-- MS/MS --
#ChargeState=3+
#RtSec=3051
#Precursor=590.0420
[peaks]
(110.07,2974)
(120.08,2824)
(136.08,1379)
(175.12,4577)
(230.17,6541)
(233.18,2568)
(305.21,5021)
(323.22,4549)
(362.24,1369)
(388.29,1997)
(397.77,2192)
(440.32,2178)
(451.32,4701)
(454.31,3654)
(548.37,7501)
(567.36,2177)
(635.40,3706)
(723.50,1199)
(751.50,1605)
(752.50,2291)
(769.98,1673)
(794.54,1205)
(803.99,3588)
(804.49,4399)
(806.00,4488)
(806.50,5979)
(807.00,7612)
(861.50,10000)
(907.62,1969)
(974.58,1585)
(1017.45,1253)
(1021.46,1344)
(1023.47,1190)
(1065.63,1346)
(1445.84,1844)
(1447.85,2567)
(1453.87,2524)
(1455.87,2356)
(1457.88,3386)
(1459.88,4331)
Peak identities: 451.32 y(1) +K(tmtpro), 548.37 y(2) +P, 635.40 y(3) +S, 861.50 y(5) +PE, 974.58 y(6) +L, 362.24 b(1) +(tmtpro)-G, 794.54 b(2) +K(tmtpro), 397.77 b(2) 2+, 907.62 b(3) +L, 454.31 b(3) 2+, 567.36 b(5) 2+ +PE, 305.21 tag ion
Top candidate: (tmtpro)-GK(tmtpro)LPESPK(tmtpro) (firm)
Modifications: a TMTpro tag on the N-terminus, a TMTpro tag on K2 and a TMTpro tag on K8; Chemical formula: C62[13C]21H141N13[15N]6O21; Calculated mass: 1767.1076 Da; Matched intensity: 35%; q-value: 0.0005; Protein match: Nucleolar transcription factor 1 (UBTF, P17480); Protein positions: 479-486; Organism: Homo sapiens; Measured neutral mass: 1767.104 Da

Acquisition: Species sampled: Homo sapiens. The digestion used trypsin. Spectra were recorded on Orbitrap Exploris 480 using HCD fragmentation.